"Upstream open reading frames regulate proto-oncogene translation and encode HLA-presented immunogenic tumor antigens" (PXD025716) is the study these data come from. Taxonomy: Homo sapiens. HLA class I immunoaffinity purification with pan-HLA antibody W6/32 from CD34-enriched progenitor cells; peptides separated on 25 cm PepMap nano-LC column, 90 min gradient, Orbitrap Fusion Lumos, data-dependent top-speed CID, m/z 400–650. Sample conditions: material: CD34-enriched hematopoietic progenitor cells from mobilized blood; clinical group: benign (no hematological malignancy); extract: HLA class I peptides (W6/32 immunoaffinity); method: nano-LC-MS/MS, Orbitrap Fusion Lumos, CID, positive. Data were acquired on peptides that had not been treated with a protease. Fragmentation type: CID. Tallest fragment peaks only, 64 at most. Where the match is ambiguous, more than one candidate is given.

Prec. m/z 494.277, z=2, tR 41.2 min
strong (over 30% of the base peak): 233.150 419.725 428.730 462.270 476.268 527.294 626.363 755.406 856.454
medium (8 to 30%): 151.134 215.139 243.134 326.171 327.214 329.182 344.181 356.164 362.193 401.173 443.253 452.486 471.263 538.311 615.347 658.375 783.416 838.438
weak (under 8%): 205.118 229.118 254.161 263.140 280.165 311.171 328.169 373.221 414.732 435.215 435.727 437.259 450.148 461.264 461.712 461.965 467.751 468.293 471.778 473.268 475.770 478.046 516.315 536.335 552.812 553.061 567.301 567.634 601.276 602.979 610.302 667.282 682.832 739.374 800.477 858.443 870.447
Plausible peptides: {"GLRAEVETI": 0.80, "LERQVETI": 0.20}
Different peptides fit this precursor.
Peak annotations (top candidate):
233.150	y2
362.193	y3
461.264	y4
327.214	b3
527.294	b5
626.363	b6
755.406	b7
856.454	b8
428.730	b8^2+
215.139	y2-H2O
344.181	y3-H2O
443.253	y4-H2O
838.438	b8-H2O
419.725	b8-H2O^2+
229.118	internal EV